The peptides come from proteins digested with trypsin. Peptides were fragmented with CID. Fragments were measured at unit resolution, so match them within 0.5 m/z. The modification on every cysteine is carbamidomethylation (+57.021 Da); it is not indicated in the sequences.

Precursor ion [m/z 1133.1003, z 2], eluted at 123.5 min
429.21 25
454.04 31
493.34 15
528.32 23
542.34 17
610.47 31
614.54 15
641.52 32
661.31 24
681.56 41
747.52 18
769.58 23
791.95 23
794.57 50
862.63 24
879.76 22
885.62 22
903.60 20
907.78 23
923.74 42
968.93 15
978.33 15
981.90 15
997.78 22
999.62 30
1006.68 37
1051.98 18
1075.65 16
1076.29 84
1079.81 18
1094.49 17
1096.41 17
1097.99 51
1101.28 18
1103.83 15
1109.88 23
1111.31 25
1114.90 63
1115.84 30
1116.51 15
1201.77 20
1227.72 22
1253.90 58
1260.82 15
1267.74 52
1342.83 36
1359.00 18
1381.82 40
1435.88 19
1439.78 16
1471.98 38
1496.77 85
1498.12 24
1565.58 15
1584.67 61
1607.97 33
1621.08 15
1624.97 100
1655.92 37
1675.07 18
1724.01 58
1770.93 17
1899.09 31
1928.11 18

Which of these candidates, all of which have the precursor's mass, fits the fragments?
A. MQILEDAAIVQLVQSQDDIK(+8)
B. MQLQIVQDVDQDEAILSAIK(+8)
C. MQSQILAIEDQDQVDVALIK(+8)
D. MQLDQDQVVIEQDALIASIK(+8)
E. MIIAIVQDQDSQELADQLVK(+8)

MIIAIVQDQDSQELADQLVK(+8), labeled E. b and y ion matches: 0 for A, 1 for B, 2 for C, 0 for D and 21 for E.

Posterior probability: 99%
Labelled peaks:
542.34: b5
610.47: y5
641.52: b6
681.56: y6
769.58: b7
794.57: y7
862.63: y15^2
923.74: y8
1253.90: y11
1342.83: b12
1381.82: y12
1471.98: b13
1496.77: y13
1624.97: y14
1655.92: b15
1724.01: y15
1770.93: b16
1899.09: b17